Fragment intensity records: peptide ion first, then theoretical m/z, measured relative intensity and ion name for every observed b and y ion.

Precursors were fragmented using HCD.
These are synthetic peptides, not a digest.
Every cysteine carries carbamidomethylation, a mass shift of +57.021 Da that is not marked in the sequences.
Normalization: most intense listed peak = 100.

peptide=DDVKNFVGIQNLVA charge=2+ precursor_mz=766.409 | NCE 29
189.12 23 y(2)
231.06 8 b(2)
302.21 2 y(3)
330.13 9 b(3)
416.25 2 y(4)
438.22 9 b(8)++
458.22 5 b(4)
494.76 15 b(9)++
544.31 7 y(5)
558.79 16 b(10)++
572.27 10 b(5)
615.81 53 b(11)++
672.35 100 b(12)++
719.34 15 b(6)
813.48 1 y(8)
818.40 37 b(7)
875.43 30 b(8)
988.51 41 b(9)
1116.57 15 b(10)
1202.69 2 y(11)
1230.61 30 b(11)
1343.70 11 b(12)

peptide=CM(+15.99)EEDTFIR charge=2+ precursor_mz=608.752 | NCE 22
175.12 25 y(1)
288.20 10 y(2)
308.07 41 b(2)
435.27 17 y(3)
437.12 16 b(3)
528.74 13 y(8)++
536.32 29 y(4)
566.16 10 b(4)
651.35 29 y(5)
681.19 14 b(5)
780.39 37 y(6)
782.23 2 b(6)
909.43 100 y(7)
929.30 2 b(7)
1042.39 6 b(8)
1056.47 8 y(8)

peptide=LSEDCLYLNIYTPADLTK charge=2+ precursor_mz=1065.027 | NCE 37
147.11 8 y(1)
201.12 11 b(2)
248.16 17 y(2)
330.17 6 b(3)
361.24 18 y(3)
445.19 9 b(4)
476.27 20 y(4)
547.31 6 y(5)
605.22 10 b(5)
644.36 100 y(6)
718.31 3 b(6)
745.41 24 y(7)
881.37 2 b(7)
908.47 16 y(8)
1021.56 6 y(9)
1135.60 7 y(10)
1248.68 6 y(11)
1411.75 3 y(12)

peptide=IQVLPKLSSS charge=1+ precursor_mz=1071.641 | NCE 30
193.08 1 y(2)
242.15 32 b(2)
341.22 49 b(3)
393.20 2 y(4)
454.30 14 b(4)
521.29 4 y(5)
551.36 2 b(5)
618.35 100 y(6)
679.45 3 b(6)
731.43 19 y(7)
792.53 23 b(7)
830.50 4 y(8)
879.57 8 b(8)
966.60 3 b(9)

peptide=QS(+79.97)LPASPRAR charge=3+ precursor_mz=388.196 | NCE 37
175.12 22 y(1)
246.16 6 y(2)
250.16 9 y(4)++
293.67 15 y(5)++
329.19 53 y(6)++
377.72 100 y(7)++
434.26 5 y(8)++
499.31 7 y(4)
586.34 7 y(5)
657.38 10 y(6)
754.43 3 y(7)

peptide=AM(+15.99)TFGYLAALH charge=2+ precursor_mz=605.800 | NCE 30
156.08 84 y(1)
219.08 100 b(2)
269.16 37 y(2)
320.13 51 b(3)
340.20 32 y(3)
411.24 38 y(4)
446.24 4 y(8)++
467.20 2 b(4)
524.22 2 b(5)
524.32 31 y(5)
570.28 3 y(10)++
687.38 20 y(6)
744.40 83 y(7)
800.36 2 b(7)
891.47 46 y(8)
942.44 1 b(9)
992.52 86 y(9)

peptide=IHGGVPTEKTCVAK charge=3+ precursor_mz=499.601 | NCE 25
147.11 5 y(1)
218.15 3 y(2)
251.15 37 b(2)
281.16 2 b(6)++
308.17 2 b(3)
353.70 3 y(6)++
418.22 2 y(7)++
464.26 12 b(5)
477.25 2 y(4)
517.27 30 y(9)++
578.30 9 y(5)
590.79 2 b(11)++
595.32 4 y(11)++
623.83 100 y(12)++
640.33 2 b(12)++
662.36 4 b(7)
675.85 3 b(13)++
692.36 8 y(13)++
706.39 4 y(6)
791.40 2 b(8)
835.43 3 y(7)
936.48 2 y(8)
1033.53 4 y(9)

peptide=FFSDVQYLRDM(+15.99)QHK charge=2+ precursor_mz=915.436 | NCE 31
147.11 33 y(1)
284.17 100 y(2)
295.14 83 b(2)
382.18 17 b(3)
412.23 17 y(3)
497.20 67 b(4)
559.27 50 y(4)
596.27 33 b(5)
617.80 17 y(9)++
667.34 92 y(10)++
674.29 25 y(5)
724.33 33 b(6)
724.85 17 y(11)++
768.37 83 y(12)++
830.39 25 y(6)
841.90 25 y(13)++
842.38 83 b(13)++
887.39 17 b(7)
943.48 33 y(7)
1106.54 58 y(8)
1156.58 33 b(9)
1234.60 58 y(9)
1271.61 83 b(10)
1333.67 17 y(10)
1535.73 17 y(12)
1546.70 58 b(12)
1683.76 8 b(13)

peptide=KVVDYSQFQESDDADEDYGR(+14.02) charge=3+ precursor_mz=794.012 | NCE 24
246.16 10 y(2)
327.24 39 b(3)
409.22 19 y(3)
442.27 11 b(4)
524.25 18 y(4)
578.72 13 y(10)++
605.33 20 b(5)
612.80 19 b(10)++
653.29 41 y(5)
707.27 13 y(12)++
713.83 17 b(12)++
768.32 100 y(6)
771.34 15 b(13)++
820.42 68 b(7)
839.35 46 y(7)
954.38 33 y(8)
967.49 52 b(8)
1069.41 47 y(9)
1095.55 54 b(9)
1156.44 77 y(10)
1224.59 18 b(10)
1285.48 57 y(11)

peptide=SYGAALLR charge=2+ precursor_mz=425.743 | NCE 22
175.12 1 y(1)
251.10 20 b(2)
288.20 2 y(2)
308.12 7 b(3)
379.16 2 b(4)
382.23 5 y(7)++
401.29 4 y(3)
472.32 12 y(4)
543.36 7 y(5)
600.38 100 y(6)
763.45 1 y(7)

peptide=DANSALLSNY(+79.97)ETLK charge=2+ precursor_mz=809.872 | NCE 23
147.11 4 y(1)
187.07 2 b(2)
260.20 3 y(2)
301.11 6 b(3)
361.24 3 y(3)
388.15 9 b(4)
459.18 16 b(5)
490.29 2 y(4)
572.27 30 b(6)
580.78 2 y(9)++
685.35 17 b(7)
716.84 10 y(12)++
733.32 7 y(5)
772.38 3 b(8)
847.36 17 y(6)
934.39 100 y(7)
1047.48 77 y(8)
1160.56 47 y(9)
1231.60 12 y(10)
1318.63 9 y(11)

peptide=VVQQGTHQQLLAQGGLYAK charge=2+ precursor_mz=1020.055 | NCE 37
147.11 66 y(1)
199.14 35 b(2)
218.15 95 y(2)
327.20 35 b(3)
381.21 100 y(3)
455.26 10 b(4)
494.30 21 y(4)
503.76 20 b(9)++
512.28 8 b(5)
551.32 30 y(5)
560.30 20 b(10)++
608.34 76 y(6)
613.33 4 b(6)
616.84 6 b(11)++
713.89 7 y(13)++
736.40 31 y(7)
744.90 8 b(14)++
750.39 37 b(7)
764.42 4 y(14)++
807.44 46 y(8)
878.45 43 b(8)
920.52 34 y(9)
1006.51 58 b(9)
1033.60 17 y(10)
1119.59 59 b(10)
1161.66 13 y(11)
1232.67 39 b(11)
1289.72 10 y(12)
1303.71 27 b(12)
1426.78 13 y(13)
1431.77 6 b(13)
1488.79 4 b(14)
1545.81 8 b(15)
1584.85 6 y(15)
1658.90 6 b(16)

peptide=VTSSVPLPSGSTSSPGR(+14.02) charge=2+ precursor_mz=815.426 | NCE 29
201.12 3 b(2)
375.19 6 b(4)
473.73 17 y(10)++
474.26 7 b(5)
578.80 12 y(12)++
628.34 2 y(13)++
762.37 2 y(8)
849.41 2 y(9)
946.46 29 y(10)
1059.54 2 y(11)
1156.60 100 y(12)
1255.66 1 y(13)

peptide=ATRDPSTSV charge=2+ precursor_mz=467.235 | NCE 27
118.09 22 y(1)
173.09 2 b(2)
205.12 95 y(2)
306.17 10 y(3)
314.66 3 b(6)++
329.19 3 b(3)
365.18 7 b(7)++
408.70 14 b(8)++
444.22 19 b(4)
490.25 4 y(5)
541.27 4 b(5)
628.30 36 b(6)
729.35 100 b(7)
761.38 6 y(7)
816.38 44 b(8)
862.43 3 y(8)